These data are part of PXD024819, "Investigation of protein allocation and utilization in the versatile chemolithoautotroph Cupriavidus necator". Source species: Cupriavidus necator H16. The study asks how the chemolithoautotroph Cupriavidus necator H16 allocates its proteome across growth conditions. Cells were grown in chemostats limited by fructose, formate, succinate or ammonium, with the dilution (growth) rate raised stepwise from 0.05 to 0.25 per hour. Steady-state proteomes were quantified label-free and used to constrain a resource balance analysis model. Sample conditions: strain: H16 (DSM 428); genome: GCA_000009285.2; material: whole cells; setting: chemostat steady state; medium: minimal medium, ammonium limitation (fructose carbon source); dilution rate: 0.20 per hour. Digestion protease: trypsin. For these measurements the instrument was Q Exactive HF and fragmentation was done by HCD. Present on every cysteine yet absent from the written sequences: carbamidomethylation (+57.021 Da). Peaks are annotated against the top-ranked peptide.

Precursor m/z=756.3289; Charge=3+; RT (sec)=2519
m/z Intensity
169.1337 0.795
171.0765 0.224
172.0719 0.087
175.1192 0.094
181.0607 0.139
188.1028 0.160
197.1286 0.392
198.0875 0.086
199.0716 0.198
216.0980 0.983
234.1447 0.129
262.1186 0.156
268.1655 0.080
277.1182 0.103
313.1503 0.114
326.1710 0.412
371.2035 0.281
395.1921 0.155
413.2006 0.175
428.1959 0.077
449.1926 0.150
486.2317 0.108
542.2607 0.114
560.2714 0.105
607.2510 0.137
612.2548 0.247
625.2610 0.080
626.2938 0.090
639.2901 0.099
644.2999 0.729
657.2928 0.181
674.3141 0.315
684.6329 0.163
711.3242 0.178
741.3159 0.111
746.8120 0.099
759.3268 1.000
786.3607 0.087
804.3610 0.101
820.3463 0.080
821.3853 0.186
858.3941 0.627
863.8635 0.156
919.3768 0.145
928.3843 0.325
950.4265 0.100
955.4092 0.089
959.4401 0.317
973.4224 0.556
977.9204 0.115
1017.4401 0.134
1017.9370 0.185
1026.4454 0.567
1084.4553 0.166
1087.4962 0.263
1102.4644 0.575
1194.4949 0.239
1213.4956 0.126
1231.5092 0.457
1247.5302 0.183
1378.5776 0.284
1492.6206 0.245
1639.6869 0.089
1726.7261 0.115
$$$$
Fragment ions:
234.1447  y2 +SK
371.2035  y3 +H
486.2317  y4 +D
644.2999  y6 +GT
759.3268  y7 +D
858.3941  y8 +V
973.4224  y9 +D
1102.4644  y10 +E
1231.5092  y11 +E
1378.5776  y12 +F
1492.6206  y13 +N
746.8120  y13++
1639.6869  y14 +F
820.3463  y14++
1726.7261  y15 +S
863.8635  y15++
928.3843  y16++ +E
977.9204  y17++ +V
1026.4454  y18++ +P
684.6329  y18+++
216.0980  b2 +TN
313.1503  b3 +P
626.2938  y6-H2O
741.3159  y7-H2O
955.4092  y9-H2O
1084.4553  y10-H2O
1213.4956  y11-H2O
607.2510  y11-H2O++
919.3768  y16-H2O++
1017.9370  y18-NH3++
198.0875  b2-H2O
199.0716  b2-NH3
395.1921  b4-NH3
188.1028  a2
169.1337  int PV-CO
197.1286  int PV
262.1186  int FN
277.1182  int FE
326.1710  int PVE
413.2006  int PVES
560.2714  int PVESF
674.3141  int PVESFN
Candidate sequences:
* TNPVESFNFEEDVDGTDHSK, confident
Modified residues: none; Precursor mass error: -0.6 ppm; Matched intensity: 78%; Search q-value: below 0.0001; Species: Cupriavidus necator